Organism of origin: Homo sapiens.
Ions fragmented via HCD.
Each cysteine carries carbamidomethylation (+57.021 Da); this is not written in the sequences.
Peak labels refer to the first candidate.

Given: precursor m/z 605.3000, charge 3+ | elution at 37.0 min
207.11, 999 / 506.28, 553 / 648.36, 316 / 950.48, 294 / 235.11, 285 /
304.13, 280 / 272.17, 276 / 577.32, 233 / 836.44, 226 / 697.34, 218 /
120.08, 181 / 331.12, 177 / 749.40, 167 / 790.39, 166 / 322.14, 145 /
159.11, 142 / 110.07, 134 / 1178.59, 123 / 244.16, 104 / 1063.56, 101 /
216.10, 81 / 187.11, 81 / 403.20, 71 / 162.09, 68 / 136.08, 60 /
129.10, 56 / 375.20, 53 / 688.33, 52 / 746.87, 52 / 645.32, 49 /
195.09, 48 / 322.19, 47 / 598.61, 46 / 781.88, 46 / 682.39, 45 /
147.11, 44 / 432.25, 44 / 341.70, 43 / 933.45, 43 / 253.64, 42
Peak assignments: H immonium = 110.07 | F immonium = 120.08 | internal SV-CO = 159.11 | internal SV = 187.11 | a2 = 207.11 | internal SQ = 216.10 | b2 = 235.11 | y4++ = 253.64 | y2 = 272.17 | b3-H2O = 304.13 | b3 = 322.14 | internal SQD = 331.12 | y7++ = 375.20 | b4-H2O = 403.20 | y4 = 506.28 | y5 = 577.32 | y12-NH3++ = 645.32 | y6 = 648.36 | y13-H2O++ = 688.33 | y13++ = 697.34 | y14++ = 746.87 | y7 = 749.40 | y15-NH3++ = 781.88 | y15++ = 790.39 | y8 = 836.44 | y9-NH3 = 933.45 | y9 = 950.48 | y10 = 1063.56 | y11 = 1178.59
Suggested sequence: SFSVSQDLNSTAAPHPR (near certain)
Modified residues: none | Formula: C77H120N24O27 | Calculated mass: 1812.8755 Da | Precursor mass error: +1.5 ppm | Intensity explained: 90% | Backbone bonds with an ion: 12 of 16 | Observed mass: 1812.878 Da